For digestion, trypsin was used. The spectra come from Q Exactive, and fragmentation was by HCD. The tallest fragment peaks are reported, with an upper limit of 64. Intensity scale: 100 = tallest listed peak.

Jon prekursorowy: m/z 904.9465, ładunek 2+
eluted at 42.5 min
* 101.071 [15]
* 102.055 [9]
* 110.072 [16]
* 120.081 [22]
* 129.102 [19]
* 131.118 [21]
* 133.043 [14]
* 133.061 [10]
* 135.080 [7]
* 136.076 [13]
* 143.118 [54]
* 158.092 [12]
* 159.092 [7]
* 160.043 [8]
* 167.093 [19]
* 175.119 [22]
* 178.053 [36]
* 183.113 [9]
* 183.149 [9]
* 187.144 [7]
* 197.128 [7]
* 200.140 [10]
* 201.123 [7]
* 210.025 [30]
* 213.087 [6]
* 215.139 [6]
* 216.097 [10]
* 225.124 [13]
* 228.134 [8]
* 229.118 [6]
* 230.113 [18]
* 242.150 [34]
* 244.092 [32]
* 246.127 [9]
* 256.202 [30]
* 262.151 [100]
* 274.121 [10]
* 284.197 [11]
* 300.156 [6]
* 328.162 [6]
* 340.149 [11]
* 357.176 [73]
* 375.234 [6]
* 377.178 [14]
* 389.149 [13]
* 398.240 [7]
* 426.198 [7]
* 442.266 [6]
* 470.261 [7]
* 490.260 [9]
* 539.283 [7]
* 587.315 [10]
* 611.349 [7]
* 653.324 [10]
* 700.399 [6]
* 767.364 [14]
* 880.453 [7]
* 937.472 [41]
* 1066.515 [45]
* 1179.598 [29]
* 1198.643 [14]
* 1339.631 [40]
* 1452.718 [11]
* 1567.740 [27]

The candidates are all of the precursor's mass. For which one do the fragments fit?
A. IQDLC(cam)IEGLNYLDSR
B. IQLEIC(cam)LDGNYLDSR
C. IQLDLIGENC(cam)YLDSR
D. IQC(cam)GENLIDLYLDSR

Option A.

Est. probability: 0.99
Explained peaks: 101.071 is imm. Q; 102.055 is imm. E; 133.043 is imm. C(cam); 136.076 is imm. Y; 158.092 is y1-NH3; 175.119 is y1; 200.140 is internal-LN-CO; 201.123 is internal-DL-CO; 216.097 is internal-QD-CO; 225.124 is b2-NH3; 228.134 is internal-LN; 229.118 is internal-DL; 242.150 is b2; 244.092 is internal-QD; 246.127 is internal-LC(cam)-CO; 262.151 is y2; 274.121 is internal-LC(cam); 300.156 is internal-IEG; 340.149 is b3-NH3; 357.176 is b3; 377.178 is y3; 389.149 is internal-DLC(cam); 442.266 is a4; 470.261 is b4; 490.260 is y4; 653.324 is y5; 767.364 is y6; 880.453 is y7; 937.472 is y8; 1066.515 is y9; 1179.598 is y10; 1339.631 is y11; 1452.718 is y12; 1567.740 is y13